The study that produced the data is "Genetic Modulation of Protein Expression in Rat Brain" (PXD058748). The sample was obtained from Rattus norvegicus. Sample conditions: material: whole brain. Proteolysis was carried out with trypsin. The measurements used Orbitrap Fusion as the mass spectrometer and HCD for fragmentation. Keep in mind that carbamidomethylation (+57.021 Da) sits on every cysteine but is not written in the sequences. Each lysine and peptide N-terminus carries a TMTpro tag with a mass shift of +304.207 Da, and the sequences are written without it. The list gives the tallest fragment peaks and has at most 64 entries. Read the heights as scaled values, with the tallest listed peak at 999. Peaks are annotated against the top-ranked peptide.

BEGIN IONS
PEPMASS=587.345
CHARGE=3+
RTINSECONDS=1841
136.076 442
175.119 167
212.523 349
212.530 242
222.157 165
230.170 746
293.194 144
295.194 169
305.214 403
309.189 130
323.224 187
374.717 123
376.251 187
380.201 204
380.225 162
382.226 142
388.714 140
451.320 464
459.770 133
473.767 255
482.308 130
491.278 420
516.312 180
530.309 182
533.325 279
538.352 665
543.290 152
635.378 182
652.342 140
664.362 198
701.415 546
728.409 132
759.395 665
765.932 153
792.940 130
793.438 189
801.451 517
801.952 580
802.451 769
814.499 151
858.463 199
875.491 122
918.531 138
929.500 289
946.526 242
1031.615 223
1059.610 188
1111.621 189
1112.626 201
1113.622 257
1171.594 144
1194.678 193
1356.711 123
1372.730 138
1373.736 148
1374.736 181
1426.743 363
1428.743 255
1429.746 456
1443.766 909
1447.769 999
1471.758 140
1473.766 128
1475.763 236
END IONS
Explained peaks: {"451.320": "y_1 +K", "538.352": "y_2 +S", "701.415": "y_3 +Y", "814.499": "y_4 +I", "635.378": "y_8^2+", "376.251": "b_1 +A", "491.278": "b_2 +D", "388.714": "b_4^2+ +RE", "875.491": "b_5 +V", "946.526": "b_6 +A", "473.767": "b_6^2+", "1059.610": "b_7 +I", "530.309": "b_7^2+", "759.395": "b_4-NH3", "380.201": "b_4-NH3^2+", "858.463": "b_5-NH3", "929.500": "b_6-NH3", "918.531": "a_6", "1031.615": "a_7", "136.076": "Imm-Y", "305.214": "intact tag"}
Hits:
  ADREVAIYSK (99%)
Elemental formula: C66[13C]14H132N16[15N]4O23
From protein: Guanine nucleotide-binding protein subunit beta-5 (Gnb5, P62882)
Protein's organism: Rattus norvegicus